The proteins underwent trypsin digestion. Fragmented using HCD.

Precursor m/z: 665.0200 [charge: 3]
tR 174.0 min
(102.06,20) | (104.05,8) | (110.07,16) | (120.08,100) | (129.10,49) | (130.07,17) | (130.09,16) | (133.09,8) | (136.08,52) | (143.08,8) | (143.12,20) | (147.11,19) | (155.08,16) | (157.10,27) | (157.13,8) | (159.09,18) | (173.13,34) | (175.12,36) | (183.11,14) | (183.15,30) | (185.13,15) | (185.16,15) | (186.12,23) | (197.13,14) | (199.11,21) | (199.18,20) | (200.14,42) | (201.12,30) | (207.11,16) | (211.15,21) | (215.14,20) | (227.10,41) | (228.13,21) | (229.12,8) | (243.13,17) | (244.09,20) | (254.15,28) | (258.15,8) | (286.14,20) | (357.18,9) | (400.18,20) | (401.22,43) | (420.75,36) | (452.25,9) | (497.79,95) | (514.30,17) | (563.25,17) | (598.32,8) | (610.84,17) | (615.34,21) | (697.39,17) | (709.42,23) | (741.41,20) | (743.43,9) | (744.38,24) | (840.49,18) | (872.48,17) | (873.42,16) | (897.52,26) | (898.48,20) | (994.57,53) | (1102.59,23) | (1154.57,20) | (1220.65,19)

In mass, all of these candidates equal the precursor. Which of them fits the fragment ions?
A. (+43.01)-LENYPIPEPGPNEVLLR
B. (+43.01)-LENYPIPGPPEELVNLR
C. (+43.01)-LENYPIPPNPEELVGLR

A ((+43.01)-LENYPIPEPGPNEVLLR). The number of matched b and y ions is 13 for A, 9 for B and 7 for C.

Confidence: 99%
Peak labels:
  175.12 y1
  743.43 y6
  840.49 y7
  420.75 y7^2
  897.52 y8
  994.57 y9
  497.79 y9^2
  1220.65 y11
  610.84 y11^2
  157.10 b1
  286.14 b2
  400.18 b3
  563.25 b4
  129.10 a1
  258.15 a2
  102.06 imm E
  136.08 imm Y